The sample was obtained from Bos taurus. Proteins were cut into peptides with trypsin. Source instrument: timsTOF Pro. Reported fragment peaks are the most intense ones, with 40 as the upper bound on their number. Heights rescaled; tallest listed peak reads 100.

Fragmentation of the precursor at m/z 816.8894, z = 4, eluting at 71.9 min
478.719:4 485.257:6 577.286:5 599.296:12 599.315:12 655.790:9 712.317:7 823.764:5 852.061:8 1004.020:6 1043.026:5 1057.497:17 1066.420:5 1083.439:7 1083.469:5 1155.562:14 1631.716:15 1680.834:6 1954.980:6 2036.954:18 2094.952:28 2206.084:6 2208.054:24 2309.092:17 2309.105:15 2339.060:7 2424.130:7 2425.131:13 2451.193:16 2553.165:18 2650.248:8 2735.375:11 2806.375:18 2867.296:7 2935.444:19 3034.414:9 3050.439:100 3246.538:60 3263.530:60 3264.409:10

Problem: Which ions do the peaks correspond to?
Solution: 485.257 [y3 +FYR], 599.296 [y4 +N], 478.719 [y7++ +DEI], 1057.497 [y8 +T], 1954.980 [y16], 2735.375 [y22], 2806.375 [y23 +A], 2935.444 [y24 +E], 3050.439 [y25 +D], 655.790 [b11++], 712.317 [b12++ +L], 2094.952 [b18], 2208.054 [b19 +L], 2309.092 [b20 +T], 2424.130 [b21 +D], 2553.165 [b22 +E], 577.286 [y9-NH3++], 2425.131 [b21 iso1]

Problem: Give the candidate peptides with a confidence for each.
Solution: DVDEAYM[+15.9949]NKVELESRLEGLTDEINFYR (near certain)

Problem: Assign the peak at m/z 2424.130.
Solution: The signal at m/z 2424.130 corresponds to b21, namely the first 21 residues (DVDEAYMNKVELESRLEGLTD), charge 1+.

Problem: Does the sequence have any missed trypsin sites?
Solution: Yes, 2; the enzyme did not cut after K9 and R15.